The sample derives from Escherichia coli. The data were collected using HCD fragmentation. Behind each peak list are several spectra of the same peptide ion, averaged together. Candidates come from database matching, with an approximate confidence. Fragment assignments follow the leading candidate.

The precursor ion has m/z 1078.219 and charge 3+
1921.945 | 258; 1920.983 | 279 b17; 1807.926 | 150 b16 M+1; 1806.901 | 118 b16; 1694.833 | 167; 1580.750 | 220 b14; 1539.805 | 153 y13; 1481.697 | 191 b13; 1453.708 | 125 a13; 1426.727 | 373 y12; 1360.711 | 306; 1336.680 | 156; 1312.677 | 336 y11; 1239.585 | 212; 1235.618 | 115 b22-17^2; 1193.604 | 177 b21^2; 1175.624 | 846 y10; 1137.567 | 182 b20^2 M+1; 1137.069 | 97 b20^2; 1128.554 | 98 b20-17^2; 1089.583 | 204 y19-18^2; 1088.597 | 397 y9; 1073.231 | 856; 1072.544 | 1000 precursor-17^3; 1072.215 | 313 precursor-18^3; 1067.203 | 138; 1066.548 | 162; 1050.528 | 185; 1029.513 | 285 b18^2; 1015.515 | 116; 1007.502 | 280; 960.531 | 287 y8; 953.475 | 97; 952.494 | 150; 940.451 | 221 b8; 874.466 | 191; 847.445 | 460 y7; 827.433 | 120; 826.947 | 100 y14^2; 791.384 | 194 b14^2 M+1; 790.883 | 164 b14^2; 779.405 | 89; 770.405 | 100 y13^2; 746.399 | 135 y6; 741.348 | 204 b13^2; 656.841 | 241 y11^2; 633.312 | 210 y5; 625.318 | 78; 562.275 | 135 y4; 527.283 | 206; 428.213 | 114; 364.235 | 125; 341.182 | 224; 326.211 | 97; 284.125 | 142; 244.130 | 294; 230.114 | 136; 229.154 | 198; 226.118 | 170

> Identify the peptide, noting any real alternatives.
GIYYDATRPSDLEVLLNHSQLTLAQQMR
Estimated confidence: near certain, 99%
Not ruled out: none found

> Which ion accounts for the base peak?
It is precursor-17^3 at m/z 1072.544: the whole peptide after loss of ammonia.

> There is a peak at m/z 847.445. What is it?
m/z: 847.445 | Ion: y7 | Description: the last 7 residues (TLAQQMR), charge 1+